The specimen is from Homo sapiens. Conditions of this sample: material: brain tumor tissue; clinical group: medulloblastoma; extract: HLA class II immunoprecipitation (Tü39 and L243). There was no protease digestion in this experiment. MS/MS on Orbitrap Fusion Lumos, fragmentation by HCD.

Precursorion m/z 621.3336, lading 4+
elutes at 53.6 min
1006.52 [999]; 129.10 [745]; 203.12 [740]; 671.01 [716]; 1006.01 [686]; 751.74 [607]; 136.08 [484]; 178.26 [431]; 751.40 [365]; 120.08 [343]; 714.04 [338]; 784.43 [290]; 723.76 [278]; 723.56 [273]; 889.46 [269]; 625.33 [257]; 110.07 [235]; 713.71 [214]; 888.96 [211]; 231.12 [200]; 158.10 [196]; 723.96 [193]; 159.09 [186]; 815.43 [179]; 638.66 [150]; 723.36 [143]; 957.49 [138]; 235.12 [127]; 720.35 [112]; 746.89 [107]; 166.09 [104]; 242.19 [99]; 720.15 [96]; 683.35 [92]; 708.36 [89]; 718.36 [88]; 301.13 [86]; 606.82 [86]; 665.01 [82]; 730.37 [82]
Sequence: MVLKPHFHKDWQRRVATWF
How sure: 0.99
Formula: C118H172N34O24S
Calculated monoisotopic mass: 2481.3004 Da
Intensity explained: 68%
Bonds covered: 10 of 18
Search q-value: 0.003
From protein: Large ribosomal subunit protein eL13 (RPL13, P26373)
Location: 8-26
Stretches of unproven order: K9-D10, W11-W18
Peaks accounted for:
- 1006.52: y15²⁺ 13C
- 203.12: a2
- 671.01: y15³⁺
- 1006.01: y15²⁺
- 751.74: y17³⁺ 13C
- 751.40: y17³⁺
- 120.08: imm. F
- 714.04: y16³⁺ 13C
- 784.43: y18³⁺
- 889.46: y13²⁺ 13C
- 625.33: y9²⁺
- 110.07: imm. H
- 713.71: y16³⁺
- 888.96: y13²⁺
- 231.12: b2
- 159.09: imm. W
- 815.43: y12²⁺
- 638.66: y14³⁺
- 957.49: y14²⁺
- 235.12: internal PH
- 746.89: y11²⁺
- 166.09: y1
- 242.19: internal LK